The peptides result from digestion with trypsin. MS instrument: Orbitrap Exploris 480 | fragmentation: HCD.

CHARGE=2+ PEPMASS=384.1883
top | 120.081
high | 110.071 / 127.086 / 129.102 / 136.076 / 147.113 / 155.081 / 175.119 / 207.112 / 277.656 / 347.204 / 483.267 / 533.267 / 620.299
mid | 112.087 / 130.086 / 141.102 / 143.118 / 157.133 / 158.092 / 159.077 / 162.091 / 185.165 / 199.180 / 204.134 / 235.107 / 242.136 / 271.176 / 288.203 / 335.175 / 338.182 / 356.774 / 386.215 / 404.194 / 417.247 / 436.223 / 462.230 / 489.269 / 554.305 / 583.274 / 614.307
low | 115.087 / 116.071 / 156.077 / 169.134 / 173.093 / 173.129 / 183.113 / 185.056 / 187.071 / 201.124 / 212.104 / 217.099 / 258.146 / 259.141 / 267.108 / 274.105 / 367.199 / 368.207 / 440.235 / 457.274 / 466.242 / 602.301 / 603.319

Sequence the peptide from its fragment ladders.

Precursor at m/z 384.1883 and 2+, hence neutral mass 766.362 Da.

In the y series, reading runs from the C-terminus and begins at water plus a proton (19.018):
y1 175.119: +156.101 = R
y3 347.204: +172.085 = possibly A + T (order not shown)
y4 462.230: +115.026 = D
y5 533.267: +71.037 = A
y6 620.299: +87.032 = S
From the final y ion to the whole peptide (MH+): 147.07 = F

These singly charged ions give only part of the sequence: FSAD[172.085]R.

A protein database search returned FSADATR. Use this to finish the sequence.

AT weighs 172.085, for the gap of 172.085.
The whole peptide comes to 766.361 Da, against 766.362 measured.

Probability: 99%
Peak labels:
- 120.081: imm F
- 620.299: y6
- 175.119: y1
- 533.267: y5
- 347.204: y3
- 207.112: a2
- 462.230: y4
- 158.092: y1-NH3
- 112.087: imm R-NH3
- 235.107: b2
- 217.099: b2-H2O
- 259.141: y2-NH3
- 274.105: SAD internal